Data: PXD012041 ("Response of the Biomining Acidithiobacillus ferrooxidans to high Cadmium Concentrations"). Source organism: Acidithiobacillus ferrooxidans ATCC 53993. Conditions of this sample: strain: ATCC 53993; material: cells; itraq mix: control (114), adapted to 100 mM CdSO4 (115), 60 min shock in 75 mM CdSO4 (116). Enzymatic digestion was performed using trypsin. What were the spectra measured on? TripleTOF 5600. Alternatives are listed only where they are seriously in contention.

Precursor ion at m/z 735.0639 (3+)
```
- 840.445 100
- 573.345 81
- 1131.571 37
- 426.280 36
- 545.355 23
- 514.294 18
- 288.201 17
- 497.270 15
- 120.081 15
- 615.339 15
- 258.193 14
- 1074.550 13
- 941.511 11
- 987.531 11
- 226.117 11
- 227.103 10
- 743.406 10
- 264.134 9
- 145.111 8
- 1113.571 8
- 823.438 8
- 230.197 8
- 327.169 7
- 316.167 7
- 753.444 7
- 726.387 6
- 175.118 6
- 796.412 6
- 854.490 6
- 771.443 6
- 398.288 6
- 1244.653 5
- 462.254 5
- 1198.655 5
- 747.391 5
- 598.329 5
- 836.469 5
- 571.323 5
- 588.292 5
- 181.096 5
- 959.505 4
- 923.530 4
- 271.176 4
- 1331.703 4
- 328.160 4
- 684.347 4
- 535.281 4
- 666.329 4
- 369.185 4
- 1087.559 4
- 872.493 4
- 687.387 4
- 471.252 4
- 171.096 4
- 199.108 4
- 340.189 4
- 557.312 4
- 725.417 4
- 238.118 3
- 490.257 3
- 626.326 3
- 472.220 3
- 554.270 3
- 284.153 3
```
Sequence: (itraq4)-LPAFPTTSIGSFPQTPEIR (almost certain)
Formula: C99[13C]3H159N24[15N]O29
Matched intensity: 79%
Bonds covered: 15 of 18
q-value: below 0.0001
Protein: 5-methyltetrahydropteroyltriglutamate--homocysteine methyltransferase (metE, B5ELU7)
Location: 452-470
Organism: Acidithiobacillus ferrooxidans
Measured neutral mass: 2202.170 Da
Ion assignments: y1+ 175.118, y2+ 288.201, y4+ 514.294, y5+ 615.339, y6+ 743.406, y7+ 840.445, y8+ 987.531, y9+ 1074.550, y10+ 1131.571, y11+ 1244.653, y12+ 1331.703, b1+ 258.193, b3+ 426.280, b4+ 573.345, b6+ 771.443, b7+ 872.493, y2-NH3+ 271.176, y4-NH3+ 497.270, y6-NH3+ 726.387, y7-NH3+ 823.438, y10-H2O+ 1113.571, b6-H2O+ 753.444, b7-H2O+ 854.490, b8-H2O+ 941.511, b11-H2O+ 1198.655, a1+ 230.197, a3+ 398.288, a4+ 545.355, int PT-H2O 181.096, int PT 199.108, int PQ 226.117, int PE 227.103, imm(F) 120.081